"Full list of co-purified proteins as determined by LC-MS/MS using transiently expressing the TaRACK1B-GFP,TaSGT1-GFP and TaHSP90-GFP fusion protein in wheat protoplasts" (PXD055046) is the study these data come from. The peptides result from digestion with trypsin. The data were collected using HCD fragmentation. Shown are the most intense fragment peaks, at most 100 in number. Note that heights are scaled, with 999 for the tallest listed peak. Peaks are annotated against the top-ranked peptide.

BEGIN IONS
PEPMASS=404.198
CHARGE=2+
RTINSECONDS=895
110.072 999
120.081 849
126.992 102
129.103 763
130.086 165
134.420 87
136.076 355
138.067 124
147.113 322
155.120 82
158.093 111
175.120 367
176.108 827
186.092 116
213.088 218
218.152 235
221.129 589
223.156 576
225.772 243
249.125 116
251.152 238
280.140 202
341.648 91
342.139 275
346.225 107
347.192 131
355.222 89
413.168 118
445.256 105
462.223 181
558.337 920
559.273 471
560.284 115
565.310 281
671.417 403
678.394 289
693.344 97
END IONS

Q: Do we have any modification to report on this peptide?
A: None to report.

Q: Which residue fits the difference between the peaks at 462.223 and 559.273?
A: The difference is 97.050, which corresponds to proline (P), residue mass 97.053.

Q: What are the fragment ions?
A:
- y1 +K, 147.113
- y2 +A, 218.152
- y3 +E, 347.192
- y4 +D, 462.223
- y5 +P, 559.273
- y5^2, 280.140
- b2 +FT, 249.125
- y1-18, 129.103
- y1-17, 130.086
- a2, 221.129
- internal PDEA, 413.168
- imm(F), 120.081

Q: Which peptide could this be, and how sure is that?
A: FTPDEAK [firm]

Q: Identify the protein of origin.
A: 4-hydroxy-7-methoxy-3-oxo-3,4-dihydro-2H-1,4-benzoxazin-2-yl glucosidebeta-D-glucosidase (CFC21_053482, A0A9R1K809), residues 333 to 339 (other genes whose proteins hold it: 5).

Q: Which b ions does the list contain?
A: b2.

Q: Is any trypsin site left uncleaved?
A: No site was missed.

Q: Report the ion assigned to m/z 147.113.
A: m/z: 147.113 | Ion: y1 | Description: the last residue (K), charge 1+